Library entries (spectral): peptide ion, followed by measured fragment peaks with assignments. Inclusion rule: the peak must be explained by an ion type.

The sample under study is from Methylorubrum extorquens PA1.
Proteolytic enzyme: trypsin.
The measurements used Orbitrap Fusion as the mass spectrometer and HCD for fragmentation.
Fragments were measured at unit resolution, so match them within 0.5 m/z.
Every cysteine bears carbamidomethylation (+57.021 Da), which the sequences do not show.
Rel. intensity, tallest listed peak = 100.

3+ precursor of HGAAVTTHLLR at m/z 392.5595
157.1; 23 "y1-H2O"
167.1; 22 "a2"
175.0; 67 "y1"
195.0; 33 "b2"
266.1; 31 "b3"
288.2; 34 "y2"
319.1; 9 "b4-H2O"
320.3; 13 "y5++"
337.1; 62 "b4"
370.6; 16 "y6++"
401.3; 100 "y3"
402.4; 26 "y3 isotope"
420.4; 10 "y7++"
436.2; 44 "b5"
437.2; 7 "b5 isotope"
537.1; 7 "b6"
538.3; 61 "y4"
539.3; 23 "y4 isotope"
620.3; 16 "b7-H2O"
639.4; 46 "y5"
640.4; 14 "y5 isotope"
740.5; 39 "y6"
741.4; 24 "y6 isotope"
Confidence: very strong

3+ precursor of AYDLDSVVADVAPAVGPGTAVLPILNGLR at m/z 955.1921
345.1; 12 "y3"
350.1; 12 "b3"
572.5; 10 "y5"
578.3; 22 "b5"
689.5; 22 "y14++"
782.7; 100 "y7"
783.6; 35 "y7 isotope"
823.5; 61 "y17++"
895.7; 44 "y8"
896.6; 24 "y8 isotope"
994.6; 56 "y9"
1065.8; 14 "y10"
1066.8; 9 "y10 isotope"
1377.9; 17 "y14"
Confidence: very strong

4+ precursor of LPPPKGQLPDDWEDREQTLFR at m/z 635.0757
175.1; 2 "y1"
183.2; 11 "a2"
211.1; 7 "b2"
690.4; 10 "y10++ or a7"
718.5; 2 "b7"
744.4; 13 "y18+++"
748.1; 6 "y11++"
770.7; 8 "y19-H2O+++"
776.7; 100 "y19+++"
854.3; 18 "y13++"
1003.2; 9 "y16++"
Confidence: very strong

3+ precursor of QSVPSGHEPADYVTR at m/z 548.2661
110.3; 11 "imm H"
276.1; 10 "y2"
338.3; 37 "b7-H2O++"
375.1; 10 "y3"
411.2; 34 "y7++"
443.7; 42 "y12+++"
481.4; 23 "b5-H2O"
538.5; 67 "y4"
542.4; 40 "precursor-H2O+++"
616.5; 20 "y11++"
653.3; 18 "y5"
664.8; 73 "y12++"
714.4; 31 "y13++"
724.3; 17 "y6"
821.5; 100 "y7"
950.6; 27 "y8"
Confidence: very strong